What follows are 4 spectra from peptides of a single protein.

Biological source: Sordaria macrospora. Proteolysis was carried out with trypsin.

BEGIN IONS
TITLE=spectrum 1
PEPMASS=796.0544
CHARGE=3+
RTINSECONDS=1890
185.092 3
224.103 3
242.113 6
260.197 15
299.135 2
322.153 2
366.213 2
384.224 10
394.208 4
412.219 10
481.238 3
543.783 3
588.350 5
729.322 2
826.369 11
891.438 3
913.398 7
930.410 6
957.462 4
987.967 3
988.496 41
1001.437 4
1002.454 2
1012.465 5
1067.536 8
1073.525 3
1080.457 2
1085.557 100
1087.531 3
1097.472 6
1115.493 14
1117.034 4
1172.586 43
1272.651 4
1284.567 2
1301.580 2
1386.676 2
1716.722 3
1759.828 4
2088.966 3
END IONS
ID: GPSGLSQSTDANVSPPSTDRGDLK
Match confidence: 99%
Runners-up: none found
Fragment annotation:
| m/z | ion |
|---|---|
| 185.092 | internal-PS |
| 224.103 | b(3)-H2O |
| 242.113 | b(3) |
| 260.197 | y(2) |
| 299.135 | b(4) |
| 384.224 | a(5) |
| 394.208 | b(5)-H2O |
| 412.219 | b(5) |
| 481.238 | b(6)-H2O |
| 588.350 | y(5) |
| 891.438 | y(8) |
| 913.398 | b(10)-NH3 |
| 930.410 | b(10) |
| 987.967 | y(19)++ |
| 988.496 | y(9) |
| 1001.437 | b(11) |
| 1067.536 | y(10)-H2O |
| 1085.557 | y(10) |
| 1097.472 | b(12)-H2O |
| 1115.493 | b(12) |
| 1172.586 | y(11) |
| 1284.567 | b(14)-NH3 |
| 1301.580 | b(14) |
| 1759.828 | y(17) |

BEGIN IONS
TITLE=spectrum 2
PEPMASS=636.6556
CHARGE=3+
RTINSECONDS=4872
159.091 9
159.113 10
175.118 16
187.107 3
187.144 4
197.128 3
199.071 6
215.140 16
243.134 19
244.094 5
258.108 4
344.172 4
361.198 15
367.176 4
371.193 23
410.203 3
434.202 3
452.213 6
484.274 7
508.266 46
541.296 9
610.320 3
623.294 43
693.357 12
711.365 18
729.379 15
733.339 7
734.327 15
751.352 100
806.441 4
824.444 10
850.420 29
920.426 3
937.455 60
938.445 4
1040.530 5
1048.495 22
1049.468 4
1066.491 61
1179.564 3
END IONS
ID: LEQLGSTIESVQDFWR
Match confidence: 99%
Runners-up: none found
Fragment annotation:
| m/z | ion |
|---|---|
| 159.091 | imm W |
| 159.113 | internal-SV-CO |
| 175.118 | y(1) |
| 187.107 | internal-SV |
| 215.140 | a(2) |
| 243.134 | b(2) |
| 244.094 | internal-QD |
| 258.108 | internal-EQ |
| 344.172 | y(2)-NH3 |
| 361.198 | y(2) |
| 367.176 | y(5)-H2O++ |
| 371.193 | b(3) |
| 484.274 | b(4) |
| 508.266 | y(3) |
| 541.296 | b(5) |
| 610.320 | b(6)-H2O |
| 623.294 | y(4) |
| 711.365 | b(7)-H2O |
| 729.379 | b(7) |
| 733.339 | y(5)-H2O |
| 734.327 | y(5)-NH3 |
| 751.352 | y(5) |
| 824.444 | b(8)-H2O |
| 850.420 | y(6) |
| 920.426 | y(7)-NH3 |
| 937.455 | y(7) |
| 1040.530 | b(10)-H2O |
| 1048.495 | y(8)-H2O |
| 1049.468 | y(8)-NH3 |
| 1066.491 | y(8) |
| 1179.564 | y(9) |

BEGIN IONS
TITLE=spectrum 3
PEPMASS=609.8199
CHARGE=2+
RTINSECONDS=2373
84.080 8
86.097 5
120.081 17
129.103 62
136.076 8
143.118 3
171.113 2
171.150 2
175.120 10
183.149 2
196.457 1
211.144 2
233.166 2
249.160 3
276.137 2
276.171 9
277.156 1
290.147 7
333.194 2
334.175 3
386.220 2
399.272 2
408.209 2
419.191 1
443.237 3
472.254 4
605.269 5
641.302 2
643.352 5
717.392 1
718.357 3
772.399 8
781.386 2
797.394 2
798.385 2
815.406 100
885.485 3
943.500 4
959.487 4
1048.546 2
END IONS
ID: AGFKPIWEDR
Match confidence: 99%
Runners-up: none found
Fragment annotation:
| m/z | ion |
|---|---|
| 84.080 | imm K-NH3 |
| 86.097 | imm L/I |
| 120.081 | imm F |
| 175.120 | y(1) |
| 183.149 | internal-PI-CO |
| 211.144 | internal-PI |
| 276.137 | b(3) |
| 276.171 | internal-FK |
| 290.147 | y(2) |
| 333.194 | internal-GFK |
| 386.220 | b(4)-H2O |
| 408.209 | y(6)++ |
| 419.191 | y(3) |
| 472.254 | y(7)++ |
| 605.269 | y(4) |
| 718.357 | y(5) |
| 797.394 | y(6)-H2O |
| 798.385 | y(6)-NH3 |
| 815.406 | y(6) |
| 943.500 | y(7) |
Likely co-fragmented peptide: AVYIESIGNPR (2+, m/z 609.83): b(2) 171.113, b(3) 334.175, y(4) 443.237, y(6) 643.352, y(7) 772.399, y(8) 885.485, y(9) 1048.546

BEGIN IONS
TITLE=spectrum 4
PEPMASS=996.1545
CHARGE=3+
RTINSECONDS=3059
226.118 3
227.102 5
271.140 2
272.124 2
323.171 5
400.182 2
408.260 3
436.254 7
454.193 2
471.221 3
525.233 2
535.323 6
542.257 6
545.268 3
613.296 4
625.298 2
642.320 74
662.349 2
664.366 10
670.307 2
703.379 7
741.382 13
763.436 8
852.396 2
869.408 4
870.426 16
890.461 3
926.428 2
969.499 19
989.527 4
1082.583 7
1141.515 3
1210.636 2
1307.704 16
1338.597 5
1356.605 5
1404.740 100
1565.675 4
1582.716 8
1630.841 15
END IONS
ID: AQAEAAAQQGSQSQPEPPQIVEVPPSGER
Match confidence: 99%
Runners-up: none found
Fragment annotation:
| m/z | ion |
|---|---|
| 226.118 | internal-QP |
| 227.102 | internal-PE |
| 271.140 | b(3) |
| 272.124 | internal-AEA |
| 323.171 | internal-PPQ |
| 400.182 | b(4) |
| 436.254 | internal-PPQI |
| 454.193 | b(5)-NH3 |
| 471.221 | b(5) |
| 525.233 | b(6)-NH3 |
| 535.323 | internal-PPQIV |
| 542.257 | b(6) |
| 545.268 | y(5) |
| 613.296 | b(7) |
| 625.298 | y(6)-NH3 |
| 642.320 | y(6) |
| 662.349 | internal-PEPPQI |
| 664.366 | internal-PPQIVE |
| 741.382 | y(7) |
| 852.396 | b(9)-NH3 |
| 869.408 | b(9) |
| 870.426 | y(8) |
| 926.428 | b(10) |
| 969.499 | y(9) |
| 1082.583 | y(10) |
| 1141.515 | b(12) |
| 1210.636 | y(11) |
| 1307.704 | y(12) |
| 1338.597 | b(14)-H2O |
| 1356.605 | b(14) |
| 1404.740 | y(13) |
| 1565.675 | b(16)-NH3 |
| 1582.716 | b(16) |
| 1630.841 | y(15) |

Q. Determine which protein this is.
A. Uncharacterized protein (SMACR_02575, A0A8S8ZX49).

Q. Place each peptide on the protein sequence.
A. GPSGLSQSTDANVSPPSTDRGDLK (11-34), LEQLGSTIESVQDFWR (73-88), AGFKPIWEDR (109-118), AQAEAAAQQGSQSQPEPPQIVEVPPSGER (250-278).

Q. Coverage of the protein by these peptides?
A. They cover 79 of 278 residues (28%).